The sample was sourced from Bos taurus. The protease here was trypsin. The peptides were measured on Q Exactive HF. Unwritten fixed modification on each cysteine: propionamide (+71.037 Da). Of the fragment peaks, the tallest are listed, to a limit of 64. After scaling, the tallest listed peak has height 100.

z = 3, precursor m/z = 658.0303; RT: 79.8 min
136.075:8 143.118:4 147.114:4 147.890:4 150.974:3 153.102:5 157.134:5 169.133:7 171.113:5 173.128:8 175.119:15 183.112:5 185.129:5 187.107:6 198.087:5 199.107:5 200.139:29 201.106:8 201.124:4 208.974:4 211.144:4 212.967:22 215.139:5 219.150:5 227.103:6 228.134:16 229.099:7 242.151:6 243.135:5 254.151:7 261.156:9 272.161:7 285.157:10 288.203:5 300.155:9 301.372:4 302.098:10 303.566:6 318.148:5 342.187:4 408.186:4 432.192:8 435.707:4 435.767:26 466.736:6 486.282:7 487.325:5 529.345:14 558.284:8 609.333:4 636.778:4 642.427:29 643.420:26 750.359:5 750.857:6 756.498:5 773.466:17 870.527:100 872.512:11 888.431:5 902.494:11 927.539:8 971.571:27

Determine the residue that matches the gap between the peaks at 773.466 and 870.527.
The separation is 97.061, consistent with proline (P) at residue mass 97.053.

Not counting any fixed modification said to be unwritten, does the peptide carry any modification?
Yes, the following: oxidation on M4.

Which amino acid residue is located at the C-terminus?
That is arginine (R).

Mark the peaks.
y1+ +R = 175.119, y2+ +I = 288.203, y4+ +QL = 529.345, y5+ +L = 642.427, y6+ +M = 773.466, y7+ +P = 870.527, y7++ = 435.767, y8+ +T = 971.571, y8++ = 486.282, b2+ +NL = 228.134, b3+ +G = 285.157, b4+ +M[Oxidation] = 432.192, b10+ = 888.431, b7-CH4SO+ = 609.333, a2+ = 200.139, internal LG-CO = 143.118, internal IA-CO = 157.134, internal LG = 171.113, internal IA = 185.129, internal TP = 199.107, internal PM-CO = 201.106, internal IT = 215.139, internal PM = 229.099, internal LQ = 242.151, internal TGI-H2O = 254.151, internal TGI = 272.161, internal LGM[Oxidation] = 318.148, internal PML = 342.187

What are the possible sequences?
  NLGM[Oxidation]IAGGTGITPMLQLIR (confidence 0.99)